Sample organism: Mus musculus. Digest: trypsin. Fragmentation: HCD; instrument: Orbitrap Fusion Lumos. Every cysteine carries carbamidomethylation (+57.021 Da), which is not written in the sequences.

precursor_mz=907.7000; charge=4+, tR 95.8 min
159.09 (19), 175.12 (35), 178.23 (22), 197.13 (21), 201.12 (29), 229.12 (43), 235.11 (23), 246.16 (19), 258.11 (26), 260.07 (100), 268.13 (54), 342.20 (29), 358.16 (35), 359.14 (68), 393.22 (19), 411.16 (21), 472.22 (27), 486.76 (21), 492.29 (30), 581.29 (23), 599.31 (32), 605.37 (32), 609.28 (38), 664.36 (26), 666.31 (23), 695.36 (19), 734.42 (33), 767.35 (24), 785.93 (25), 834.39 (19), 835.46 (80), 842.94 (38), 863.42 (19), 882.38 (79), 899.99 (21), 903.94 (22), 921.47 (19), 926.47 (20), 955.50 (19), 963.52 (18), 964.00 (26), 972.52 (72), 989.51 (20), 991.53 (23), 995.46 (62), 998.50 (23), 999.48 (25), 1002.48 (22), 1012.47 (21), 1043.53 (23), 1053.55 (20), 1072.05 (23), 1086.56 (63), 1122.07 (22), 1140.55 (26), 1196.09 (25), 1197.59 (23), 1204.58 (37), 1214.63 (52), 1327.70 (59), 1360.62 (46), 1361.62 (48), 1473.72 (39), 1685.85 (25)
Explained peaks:
175.12 → y1
246.16 → y2
393.22 → y3
492.29 → y4
605.37 → y5
734.42 → y6
835.46 → y7
972.52 → y8
486.76 → y8++
1086.56 → y9
1214.63 → y10
1327.70 → y11
664.36 → y11++
842.94 → y14++
963.52 → y16++
1122.07 → y19++
260.07 → b2
359.14 → b3
472.22 → b4
609.28 → b5
666.31 → b6
767.35 → b7
882.38 → b8
995.46 → b9
955.50 → y8-NH3
1197.59 → y10-NH3
599.31 → y10-NH3++
201.12 → int DL-CO
229.12 → int DL
258.11 → int EQ
342.20 → int EIV
358.16 → int IDE
411.16 → int HGTD
Proposed peptides:
1) (+27.99)-ACVIHGTDLKDFTSEQIDEILQNHTEIVFAR (high, 90%)
Modifications: formylation on the N-terminus
Molecular formula: C158H247N43O53S
Calculated monoisotopic mass: 3626.7675 Da
Mass error: +0.9 ppm
Share of listed intensity explained: 62%
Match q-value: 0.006
Species: Mus musculus
Order taken from the database: A1-C2, K10-F12, T13-E15, Q16-I17, D18-I20